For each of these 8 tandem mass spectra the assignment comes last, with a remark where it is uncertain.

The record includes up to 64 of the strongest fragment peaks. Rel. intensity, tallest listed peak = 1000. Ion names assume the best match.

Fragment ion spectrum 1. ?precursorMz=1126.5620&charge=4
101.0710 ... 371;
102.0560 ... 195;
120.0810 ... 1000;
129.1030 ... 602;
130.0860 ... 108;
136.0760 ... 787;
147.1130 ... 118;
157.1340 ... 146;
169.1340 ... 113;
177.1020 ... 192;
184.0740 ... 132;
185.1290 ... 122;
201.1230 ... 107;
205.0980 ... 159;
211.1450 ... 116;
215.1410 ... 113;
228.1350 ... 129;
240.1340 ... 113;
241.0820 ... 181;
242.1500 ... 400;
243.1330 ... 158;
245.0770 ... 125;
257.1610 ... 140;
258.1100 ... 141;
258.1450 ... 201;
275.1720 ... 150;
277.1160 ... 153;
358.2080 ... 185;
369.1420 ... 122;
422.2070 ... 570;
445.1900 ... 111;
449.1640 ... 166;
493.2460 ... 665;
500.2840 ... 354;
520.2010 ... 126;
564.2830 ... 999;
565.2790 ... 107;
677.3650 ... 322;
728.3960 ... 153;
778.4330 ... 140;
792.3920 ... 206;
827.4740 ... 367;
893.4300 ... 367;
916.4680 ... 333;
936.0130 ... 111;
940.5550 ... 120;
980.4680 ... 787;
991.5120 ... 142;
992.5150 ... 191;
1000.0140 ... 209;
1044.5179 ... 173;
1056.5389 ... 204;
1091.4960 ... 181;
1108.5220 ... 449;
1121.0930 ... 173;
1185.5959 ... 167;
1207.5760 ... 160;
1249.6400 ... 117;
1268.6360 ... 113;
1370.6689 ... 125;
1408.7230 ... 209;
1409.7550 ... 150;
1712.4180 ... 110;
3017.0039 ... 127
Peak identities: {"120.08": "imm. F", "564.28": "y_5", "136.08": "imm. Y", "980.47": "y_9", "493.25": "y_4", "129.10": "y_1-H2O", "422.21": "y_3", "1108.52": "y_10", "242.15": "int. LQ", "101.07": "imm. Q", "827.47": "b_7", "893.43": "y_8", "500.28": "y_5-CH4SO", "916.47": "y_9-CH4SO", "677.37": "y_6", "1000.01": "b_17^2+", "792.39": "y_7", "258.15": "y_2-NH3", "102.06": "imm. E", "177.10": "int. GF-CO", "358.21": "y_3-CH4SO", "1091.50": "y_10-NH3", "449.16": "int. GFED", "1207.58": "y_11", "205.10": "int. GF", "243.13": "int. IE", "277.12": "int. FE", "728.40": "y_7-CH4SO", "275.17": "y_2", "157.13": "int. IA-CO", "991.51": "b_17-NH3^2+", "258.11": "int. QE", "257.16": "y_2-H2O", "228.14": "int. IN", "245.08": "int. ED", "1370.67": "y_12", "185.13": "int. IA", "940.56": "b_8", "147.11": "y_1", "1249.64": "b_21^2+", "215.14": "int. IE-CO", "445.19": "int. SLDE", "130.09": "y_1-NH3", "201.12": "int. IS"}
Peptide candidates: {"KLQINMVIEDEKISLDELQEEIAGFEDYVQSTDIAAM[Oxidation]QK isolated at M+3": 0.85, "KLQINMVIEDEKISLDELQ[Deamidated]EEIAGFEDYVQSTDIAAM[Oxidation]QK isolated at M+2": 0.05}
Either deamidation, or the instrument picked a heavier isotope.
Backbone bonds with an ion: 16 of 38

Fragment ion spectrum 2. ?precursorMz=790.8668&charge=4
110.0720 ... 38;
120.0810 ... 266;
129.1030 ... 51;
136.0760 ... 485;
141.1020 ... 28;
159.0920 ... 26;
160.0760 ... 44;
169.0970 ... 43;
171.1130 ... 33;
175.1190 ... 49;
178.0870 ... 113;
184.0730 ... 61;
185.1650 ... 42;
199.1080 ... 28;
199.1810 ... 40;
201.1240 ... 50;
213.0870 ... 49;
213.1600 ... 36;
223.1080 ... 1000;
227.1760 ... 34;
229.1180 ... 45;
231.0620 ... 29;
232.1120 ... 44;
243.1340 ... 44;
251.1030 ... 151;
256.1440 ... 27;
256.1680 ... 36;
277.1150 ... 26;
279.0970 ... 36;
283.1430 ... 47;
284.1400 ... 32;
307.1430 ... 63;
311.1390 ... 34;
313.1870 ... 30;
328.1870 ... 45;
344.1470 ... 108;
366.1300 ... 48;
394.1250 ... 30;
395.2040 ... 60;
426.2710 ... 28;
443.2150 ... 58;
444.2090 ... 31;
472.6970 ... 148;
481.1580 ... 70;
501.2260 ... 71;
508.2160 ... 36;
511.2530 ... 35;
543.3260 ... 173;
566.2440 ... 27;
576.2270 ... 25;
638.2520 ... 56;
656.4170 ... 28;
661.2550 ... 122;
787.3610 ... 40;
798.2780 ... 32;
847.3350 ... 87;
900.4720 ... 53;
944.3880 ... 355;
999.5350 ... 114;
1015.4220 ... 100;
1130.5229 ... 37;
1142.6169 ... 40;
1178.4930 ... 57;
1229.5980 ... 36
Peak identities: {"223.11": "a_2", "136.08": "imm. Y", "944.39": "y_7", "120.08": "imm. F", "251.10": "b_2", "472.70": "y_7^2+", "661.26": "y_5", "344.15": "int. DDI", "1015.42": "y_8", "847.34": "y_6", "501.23": "y_4", "481.16": "b_4", "307.14": "y_2", "443.22": "int. DDIV", "1178.49": "y_9", "638.25": "int. PWC[Carbamidomethyl]GH", "129.10": "y_1-H2O", "201.12": "int. DI-CO", "366.13": "b_3", "283.14": "int. FY-CO", "229.12": "int. DI", "328.19": "int. DIV", "243.13": "int. IE", "169.10": "int. AP", "185.17": "int. IV-CO", "199.18": "int. LI-CO", "110.07": "imm. H", "508.22": "y_8^2+", "213.16": "int. IV", "279.10": "int. YD", "227.18": "int. LI", "311.14": "int. FY", "284.14": "int. PW", "798.28": "int. PWC[Carbamidomethyl]GHC[Carbamidomethyl]", "394.13": "int. YDD", "231.06": "int. DD", "141.10": "int. AP-CO", "256.14": "int. PW-CO", "159.09": "imm. W", "576.23": "b_5-H2O"}
Peptide candidates: {"SYDDIVLDDTKDVLIEFYAPWC[Carbamidomethyl]GHC[Carbamidomethyl]K isolated at M+1": 0.90}
Backbone bonds with an ion: 10 of 25

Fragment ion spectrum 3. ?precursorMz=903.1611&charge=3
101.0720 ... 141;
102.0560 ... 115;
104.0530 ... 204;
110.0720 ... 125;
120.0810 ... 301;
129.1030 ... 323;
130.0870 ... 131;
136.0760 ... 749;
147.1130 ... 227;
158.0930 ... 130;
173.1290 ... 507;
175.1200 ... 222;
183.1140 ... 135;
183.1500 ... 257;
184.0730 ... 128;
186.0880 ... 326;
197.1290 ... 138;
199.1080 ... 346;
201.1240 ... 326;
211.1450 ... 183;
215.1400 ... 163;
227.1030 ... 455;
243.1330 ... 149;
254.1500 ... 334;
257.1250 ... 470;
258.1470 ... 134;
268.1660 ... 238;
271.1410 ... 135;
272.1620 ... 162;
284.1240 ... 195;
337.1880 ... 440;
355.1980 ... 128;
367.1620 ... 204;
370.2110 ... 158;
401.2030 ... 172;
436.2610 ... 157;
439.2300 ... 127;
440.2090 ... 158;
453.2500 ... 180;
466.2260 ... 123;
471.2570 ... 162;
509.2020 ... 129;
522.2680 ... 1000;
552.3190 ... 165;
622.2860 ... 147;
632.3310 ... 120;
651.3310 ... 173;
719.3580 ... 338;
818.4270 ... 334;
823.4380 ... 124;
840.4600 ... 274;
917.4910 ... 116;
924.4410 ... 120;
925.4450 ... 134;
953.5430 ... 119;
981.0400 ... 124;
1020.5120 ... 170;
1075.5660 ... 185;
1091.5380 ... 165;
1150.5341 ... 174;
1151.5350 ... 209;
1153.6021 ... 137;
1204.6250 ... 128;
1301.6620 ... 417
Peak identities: {"257.13": "b_3", "1301.66": "y_12", "719.36": "y_6", "818.43": "y_7", "186.09": "b_2", "129.10": "y_1-H2O", "840.46": "b_9", "268.17": "int. PLG", "147.11": "y_1", "284.12": "int. PEG", "1075.57": "y_10", "453.25": "b_5-H2O", "651.33": "y_12^2+", "401.20": "y_3-H2O", "552.32": "b_6-H2O", "471.26": "b_5", "272.16": "y_2-H2O", "370.21": "b_4", "271.14": "int. VGN", "258.15": "int. TVG", "130.09": "y_1-NH3", "158.09": "a_2", "355.20": "int. PLGS", "823.44": "b_9-NH3", "632.33": "y_5", "953.54": "b_10", "917.49": "y_8", "102.06": "imm. E"}
Peptide candidates: {"NAALTVGNVLPLGSVPEGTVVSNVEE[Methyl]K": 0.50, "NAALTVGNVLPLGSVPEGTVVSNVE[Methyl]EK": 0.35}
The peaks do not settle the modification site.

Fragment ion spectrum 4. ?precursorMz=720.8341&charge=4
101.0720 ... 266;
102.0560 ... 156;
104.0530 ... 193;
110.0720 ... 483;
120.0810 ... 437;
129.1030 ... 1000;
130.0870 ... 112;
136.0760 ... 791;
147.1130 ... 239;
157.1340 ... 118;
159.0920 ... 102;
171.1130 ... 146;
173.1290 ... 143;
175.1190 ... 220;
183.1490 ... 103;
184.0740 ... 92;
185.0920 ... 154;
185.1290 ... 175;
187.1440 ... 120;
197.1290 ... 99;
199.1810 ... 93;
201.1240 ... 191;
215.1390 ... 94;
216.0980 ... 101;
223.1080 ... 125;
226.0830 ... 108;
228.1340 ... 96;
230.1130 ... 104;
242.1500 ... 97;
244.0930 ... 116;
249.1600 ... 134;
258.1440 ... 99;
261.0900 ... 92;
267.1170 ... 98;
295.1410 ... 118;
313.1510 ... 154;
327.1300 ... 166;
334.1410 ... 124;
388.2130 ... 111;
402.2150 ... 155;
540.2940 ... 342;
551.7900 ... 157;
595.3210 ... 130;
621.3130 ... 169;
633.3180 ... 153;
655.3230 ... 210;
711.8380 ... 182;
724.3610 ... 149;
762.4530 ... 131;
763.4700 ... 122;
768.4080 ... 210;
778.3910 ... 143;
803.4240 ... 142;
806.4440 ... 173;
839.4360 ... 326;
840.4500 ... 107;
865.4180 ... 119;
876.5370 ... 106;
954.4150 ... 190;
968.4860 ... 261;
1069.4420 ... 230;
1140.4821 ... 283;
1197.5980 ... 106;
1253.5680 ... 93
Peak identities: {"129.10": "y_1-H2O", "136.08": "imm. Y", "110.07": "imm. H", "120.08": "imm. F", "1140.48": "y_9", "147.11": "y_1", "1069.44": "y_8", "104.05": "imm. M", "954.42": "y_7", "551.79": "b_10^2+", "102.06": "imm. E", "402.22": "b_7^2+", "633.32": "b_11^2+", "724.36": "y_5", "803.42": "b_7", "595.32": "y_4", "130.09": "y_1-NH3", "1253.57": "y_10"}
Peptide candidates: {"KYIFGGHVAEYMETLADDDEERYK isolated at M+1": 0.90}
Backbone bonds with an ion: 10 of 23

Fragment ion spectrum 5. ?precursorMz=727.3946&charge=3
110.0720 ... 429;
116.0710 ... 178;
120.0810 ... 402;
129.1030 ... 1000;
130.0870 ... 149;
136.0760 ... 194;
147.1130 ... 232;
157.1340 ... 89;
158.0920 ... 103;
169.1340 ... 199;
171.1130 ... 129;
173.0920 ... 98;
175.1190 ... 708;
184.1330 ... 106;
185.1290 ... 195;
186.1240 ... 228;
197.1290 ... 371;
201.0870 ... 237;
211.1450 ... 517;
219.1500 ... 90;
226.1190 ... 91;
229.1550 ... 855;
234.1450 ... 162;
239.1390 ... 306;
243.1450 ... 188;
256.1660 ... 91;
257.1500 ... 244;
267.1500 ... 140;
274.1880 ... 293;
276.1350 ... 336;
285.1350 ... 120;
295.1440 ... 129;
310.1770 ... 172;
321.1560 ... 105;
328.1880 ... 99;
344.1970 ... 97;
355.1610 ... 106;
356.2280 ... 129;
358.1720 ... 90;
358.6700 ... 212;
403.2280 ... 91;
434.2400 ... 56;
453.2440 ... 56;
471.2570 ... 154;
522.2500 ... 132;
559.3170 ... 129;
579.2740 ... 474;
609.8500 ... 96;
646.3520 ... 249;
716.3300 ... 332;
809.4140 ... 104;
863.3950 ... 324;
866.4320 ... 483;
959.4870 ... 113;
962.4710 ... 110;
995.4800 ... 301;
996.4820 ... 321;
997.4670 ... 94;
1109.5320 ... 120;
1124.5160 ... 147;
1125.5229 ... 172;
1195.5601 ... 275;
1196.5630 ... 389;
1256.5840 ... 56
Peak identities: {"129.10": "y_1-H2O", "579.27": "y_7", "110.07": "imm. H", "120.08": "imm. F", "716.33": "y_8", "863.40": "y_9", "147.11": "y_1", "358.67": "y_8^2+", "243.15": "int. GGK", "234.15": "y_2", "471.26": "b_5", "130.09": "y_1-NH3", "522.25": "y_6", "171.11": "b_2", "356.23": "b_4", "1109.53": "y_11", "962.47": "y_10", "344.20": "int. PVF", "358.17": "int. GGKD", "453.24": "b_5-H2O"}
Peptide candidates: {"LGGKDKKPVFFVFHGGSGSSK isolated at M+1": 0.99}
Backbone bonds with an ion: 11 of 20

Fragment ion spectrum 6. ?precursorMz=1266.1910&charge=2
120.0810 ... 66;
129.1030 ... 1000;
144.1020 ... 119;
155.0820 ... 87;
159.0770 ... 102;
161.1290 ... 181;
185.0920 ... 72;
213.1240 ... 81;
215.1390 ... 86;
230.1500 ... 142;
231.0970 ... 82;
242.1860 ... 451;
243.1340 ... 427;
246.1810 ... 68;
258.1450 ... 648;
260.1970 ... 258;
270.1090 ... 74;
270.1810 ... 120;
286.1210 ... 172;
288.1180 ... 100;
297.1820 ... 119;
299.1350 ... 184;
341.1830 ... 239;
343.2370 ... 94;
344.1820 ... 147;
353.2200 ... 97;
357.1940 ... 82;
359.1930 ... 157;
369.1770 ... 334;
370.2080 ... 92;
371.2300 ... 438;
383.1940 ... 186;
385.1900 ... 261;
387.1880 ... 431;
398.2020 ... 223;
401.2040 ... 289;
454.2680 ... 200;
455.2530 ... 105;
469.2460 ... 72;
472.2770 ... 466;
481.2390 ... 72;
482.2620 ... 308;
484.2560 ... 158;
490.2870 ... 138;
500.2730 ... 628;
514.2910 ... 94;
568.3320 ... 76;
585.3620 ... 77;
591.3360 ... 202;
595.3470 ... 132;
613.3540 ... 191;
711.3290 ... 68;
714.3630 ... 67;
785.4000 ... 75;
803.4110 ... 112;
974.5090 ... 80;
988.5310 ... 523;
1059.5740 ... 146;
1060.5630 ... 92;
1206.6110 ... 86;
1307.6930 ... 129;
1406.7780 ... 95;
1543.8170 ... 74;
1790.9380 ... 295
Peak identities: {"129.10": "y_1-H2O", "258.15": "int. TGV", "500.27": "b_5", "988.53": "y_9", "472.28": "y_4-H2O", "371.23": "y_3-H2O", "387.19": "int. ETGV", "243.13": "b_2", "482.26": "b_5-H2O", "1790.94": "y_17", "401.20": "b_4", "385.19": "int. PGMV", "398.20": "int. PSNV", "591.34": "y_5", "613.35": "b_6", "383.19": "b_4-H2O", "299.14": "int. PSN", "286.12": "int. PGM", "484.26": "int. PGMVV", "344.18": "b_3", "1059.57": "y_10", "490.29": "y_4", "595.35": "b_6-H2O", "1307.69": "y_12", "270.18": "int. GVL", "288.12": "int. ETG", "215.14": "a_2", "585.36": "a_6", "270.11": "int. ETG-H2O", "246.18": "y_2", "120.08": "imm. F"}
Peptide candidates: {"IETGVLKPGMVVTFAPSNVTTE[Methyl]VK": 0.65, "IETGVLKPGMVVTFAPSNVTTEVK[Methyl]": 0.20, "another sequence or form": 0.15}
The peaks do not settle the modification site.

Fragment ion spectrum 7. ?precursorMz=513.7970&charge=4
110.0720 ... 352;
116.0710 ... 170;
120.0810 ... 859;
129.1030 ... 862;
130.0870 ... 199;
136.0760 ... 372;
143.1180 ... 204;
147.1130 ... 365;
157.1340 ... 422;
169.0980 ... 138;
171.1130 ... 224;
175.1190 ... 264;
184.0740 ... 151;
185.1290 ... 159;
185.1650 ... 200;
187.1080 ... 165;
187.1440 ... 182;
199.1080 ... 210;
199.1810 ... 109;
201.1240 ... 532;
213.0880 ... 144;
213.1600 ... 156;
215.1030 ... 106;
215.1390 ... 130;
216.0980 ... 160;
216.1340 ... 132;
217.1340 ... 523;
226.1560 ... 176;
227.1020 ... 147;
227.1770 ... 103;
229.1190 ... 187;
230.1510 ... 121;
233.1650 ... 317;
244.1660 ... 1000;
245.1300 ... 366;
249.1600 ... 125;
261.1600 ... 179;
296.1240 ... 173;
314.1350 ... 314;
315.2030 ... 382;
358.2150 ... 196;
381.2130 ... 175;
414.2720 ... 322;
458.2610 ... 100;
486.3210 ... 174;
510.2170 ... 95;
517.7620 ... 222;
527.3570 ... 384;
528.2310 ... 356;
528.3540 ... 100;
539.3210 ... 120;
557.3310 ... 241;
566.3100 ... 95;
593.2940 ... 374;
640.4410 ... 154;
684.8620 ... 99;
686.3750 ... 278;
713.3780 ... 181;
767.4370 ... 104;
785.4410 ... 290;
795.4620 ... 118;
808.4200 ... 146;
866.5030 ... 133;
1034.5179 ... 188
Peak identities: {"244.17": "y_2", "129.10": "y_1-H2O", "201.12": "a_2", "527.36": "y_5", "315.20": "y_3", "147.11": "y_1", "528.23": "int. PTDVD", "414.27": "y_4", "314.14": "int. PTD", "785.44": "b_7", "686.38": "b_6", "557.33": "b_5", "130.09": "y_1-NH3", "229.12": "b_2", "226.16": "y_2-H2O", "296.12": "int. PTD-H2O", "640.44": "y_6", "539.32": "b_5-H2O", "767.44": "b_7-H2O", "458.26": "b_4"}
Peptide candidates: {"DLTKVEVPTDVDVILVAPK isolated at M+1": 0.99}
Backbone bonds with an ion: 11 of 18

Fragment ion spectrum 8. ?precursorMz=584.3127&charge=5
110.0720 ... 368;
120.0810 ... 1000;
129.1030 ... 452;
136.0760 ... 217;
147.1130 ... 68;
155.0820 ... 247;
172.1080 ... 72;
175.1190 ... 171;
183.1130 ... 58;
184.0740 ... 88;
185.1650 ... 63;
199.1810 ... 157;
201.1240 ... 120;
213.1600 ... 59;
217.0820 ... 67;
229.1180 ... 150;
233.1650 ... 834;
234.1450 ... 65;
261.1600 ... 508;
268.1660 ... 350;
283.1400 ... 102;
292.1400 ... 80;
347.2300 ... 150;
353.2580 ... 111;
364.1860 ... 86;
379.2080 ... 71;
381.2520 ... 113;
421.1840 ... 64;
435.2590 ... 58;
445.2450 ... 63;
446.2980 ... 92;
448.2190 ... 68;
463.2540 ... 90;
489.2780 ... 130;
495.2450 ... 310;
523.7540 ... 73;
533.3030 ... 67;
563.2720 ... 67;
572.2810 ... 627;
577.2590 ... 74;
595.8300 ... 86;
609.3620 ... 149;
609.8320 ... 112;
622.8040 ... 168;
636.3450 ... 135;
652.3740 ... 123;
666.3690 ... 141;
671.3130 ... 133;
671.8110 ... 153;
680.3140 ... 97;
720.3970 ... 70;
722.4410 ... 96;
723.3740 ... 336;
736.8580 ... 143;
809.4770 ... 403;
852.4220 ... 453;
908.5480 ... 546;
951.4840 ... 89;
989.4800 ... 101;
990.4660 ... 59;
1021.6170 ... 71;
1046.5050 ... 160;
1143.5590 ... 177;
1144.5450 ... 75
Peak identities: {"120.08": "imm. F", "572.28": "y_10^2+", "852.42": "b_7", "110.07": "imm. H", "268.17": "int. PGL", "723.37": "y_6", "495.25": "y_8^2+", "155.08": "int. PG", "1143.56": "y_10", "175.12": "y_1", "622.80": "y_11^2+", "1046.51": "y_9", "671.81": "y_12-NH3^2+", "229.12": "int. ID", "736.86": "y_13^2+", "666.37": "b_12^2+", "636.35": "y_5", "671.31": "y_12-H2O^2+", "489.28": "y_4", "201.12": "int. ID-CO", "381.25": "int. PGLL", "609.83": "b_11^2+", "283.14": "b_3-H2O", "989.48": "y_8", "680.31": "y_12^2+", "951.48": "b_8", "292.14": "int. PGH", "577.26": "b_5", "523.75": "y_9^2+", "448.22": "b_4", "217.08": "int. DT", "563.27": "y_10-H2O^2+", "421.18": "int. PGHE"}
Peptide candidates: {"DGKFEFKVPGLLIIDTPGHESFSNLR isolated at M+1": 0.99}
Backbone bonds with an ion: 16 of 25

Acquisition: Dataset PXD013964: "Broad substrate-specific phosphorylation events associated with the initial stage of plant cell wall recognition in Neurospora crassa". Taxonomy: Neurospora crassa. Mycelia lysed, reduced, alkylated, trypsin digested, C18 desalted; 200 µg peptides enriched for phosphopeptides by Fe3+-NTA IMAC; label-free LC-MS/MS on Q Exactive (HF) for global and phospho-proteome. Sample conditions: strain: FGSC 2489; genotype: wild type; medium: Vogel's salts, pre-grown on 2% sucrose; treatment: D-galacturonic acid + L-rhamnose; dose: 1 mM each; time: 2 minute. Proteolysis: trypsin.